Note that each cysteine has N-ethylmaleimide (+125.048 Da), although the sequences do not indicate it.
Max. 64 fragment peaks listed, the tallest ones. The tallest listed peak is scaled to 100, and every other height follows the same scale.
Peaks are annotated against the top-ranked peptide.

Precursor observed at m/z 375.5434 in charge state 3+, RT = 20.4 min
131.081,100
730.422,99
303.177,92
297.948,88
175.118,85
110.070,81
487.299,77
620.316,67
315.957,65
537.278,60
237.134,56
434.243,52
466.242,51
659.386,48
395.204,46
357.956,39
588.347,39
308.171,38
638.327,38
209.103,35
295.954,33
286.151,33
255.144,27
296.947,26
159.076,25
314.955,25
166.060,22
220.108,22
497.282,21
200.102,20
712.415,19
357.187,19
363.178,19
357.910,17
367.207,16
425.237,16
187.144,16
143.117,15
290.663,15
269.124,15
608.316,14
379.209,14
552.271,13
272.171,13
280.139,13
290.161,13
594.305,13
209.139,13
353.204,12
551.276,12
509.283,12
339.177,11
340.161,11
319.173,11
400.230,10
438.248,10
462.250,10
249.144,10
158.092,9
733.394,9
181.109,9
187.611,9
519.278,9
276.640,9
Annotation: 131.081 -> a2; 730.422 -> y7; 303.177 -> y2; 175.118 -> y1; 110.070 -> imm. H; 487.299 -> y4; 620.316 -> b7-H2O; 537.278 -> b6; 237.134 -> int. VH; 434.243 -> y8 2+; 466.242 -> b5; 659.386 -> y6; 395.204 -> b4; 588.347 -> y5; 308.171 -> int. AVH; 638.327 -> b7; 209.103 -> int. HA; 286.151 -> y2-NH3; 159.076 -> b2; 200.102 -> int. AQ; 712.415 -> y7-H2O; 357.187 -> y3-NH3; 367.207 -> b8-H2O 2+; 425.237 -> y8-H2O 2+; 379.209 -> int. AVHA; 280.139 -> int. HAA; 209.139 -> int. VH-CO; 509.283 -> a6; 438.248 -> a5; 158.092 -> y1-NH3; 733.394 -> b8-H2O; 181.109 -> int. HA-CO; 187.611 -> y3 2+
Peptide matches: {"SAVHAATLAQR": "confident"}
Modified residues: none
Monoisotopic mass: 1123.6098 Da
Mass error: -1.3 ppm
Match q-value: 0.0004
Precursor neutral mass: 1123.608 Da
Residues the ladder does not order: S1-A2

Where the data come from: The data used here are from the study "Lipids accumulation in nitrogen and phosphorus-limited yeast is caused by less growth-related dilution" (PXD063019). Species listed for the study: Yarrowia lipolytica and Rhodotorula toruloides. Enzymatic digestion was performed using trypsin. The method of fragmentation was HCD.